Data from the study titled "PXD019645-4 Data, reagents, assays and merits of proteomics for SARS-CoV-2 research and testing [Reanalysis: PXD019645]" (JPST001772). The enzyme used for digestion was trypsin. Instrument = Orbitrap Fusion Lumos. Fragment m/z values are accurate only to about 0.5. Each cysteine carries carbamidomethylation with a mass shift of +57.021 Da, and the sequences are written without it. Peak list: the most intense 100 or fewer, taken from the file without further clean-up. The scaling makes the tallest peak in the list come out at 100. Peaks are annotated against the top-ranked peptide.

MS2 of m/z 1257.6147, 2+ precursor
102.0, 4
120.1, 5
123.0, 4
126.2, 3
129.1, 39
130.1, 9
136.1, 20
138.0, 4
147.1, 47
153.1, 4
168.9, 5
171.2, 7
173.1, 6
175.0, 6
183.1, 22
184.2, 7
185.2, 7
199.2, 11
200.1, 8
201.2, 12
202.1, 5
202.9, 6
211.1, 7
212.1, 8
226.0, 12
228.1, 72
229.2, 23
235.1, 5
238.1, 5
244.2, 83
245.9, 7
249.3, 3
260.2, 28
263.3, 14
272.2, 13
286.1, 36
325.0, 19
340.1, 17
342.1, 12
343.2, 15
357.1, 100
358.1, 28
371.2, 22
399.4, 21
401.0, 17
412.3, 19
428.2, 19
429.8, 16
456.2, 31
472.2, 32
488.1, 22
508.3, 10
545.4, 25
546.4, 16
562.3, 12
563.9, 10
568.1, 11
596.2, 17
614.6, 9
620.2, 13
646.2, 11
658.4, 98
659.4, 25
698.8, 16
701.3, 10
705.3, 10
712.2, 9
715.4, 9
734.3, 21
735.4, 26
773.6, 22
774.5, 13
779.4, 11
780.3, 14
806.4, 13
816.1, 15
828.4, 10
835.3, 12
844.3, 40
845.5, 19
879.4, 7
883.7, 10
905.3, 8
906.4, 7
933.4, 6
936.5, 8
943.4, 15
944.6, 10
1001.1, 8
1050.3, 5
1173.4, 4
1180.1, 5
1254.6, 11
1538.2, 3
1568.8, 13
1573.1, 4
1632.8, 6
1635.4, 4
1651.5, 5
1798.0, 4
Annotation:
m/z 147.1: y1
m/z 260.2: y2
m/z 488.1: y4
m/z 545.4: y5
m/z 658.4: y6
m/z 773.6: y7
m/z 844.3: y8
m/z 943.4: y9
m/z 1798.0: y16
m/z 228.1: b2
m/z 357.1: b3
m/z 456.2: b4
m/z 129.1: y1-H2O
m/z 211.1: b2-NH3
m/z 340.1: b3-NH3
m/z 1173.4: b11-NH3
m/z 428.2: a4
m/z 120.1: immonium F
m/z 136.1: immonium Y
m/z 358.1: b3+i
m/z 659.4: y6+i
m/z 774.5: y7+i
m/z 845.5: y8+i
m/z 944.6: y9+i
Sequence: INEVSSSDDKDAFYVADLGDILK
Match probability: 0.99
Mods: none
Backbone bonds with an ion: 12 of 22
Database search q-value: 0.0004
Precursor neutral mass: 2513.215 Da
Stretches of unproven order: I1-N2, D8-Y14, D20-I21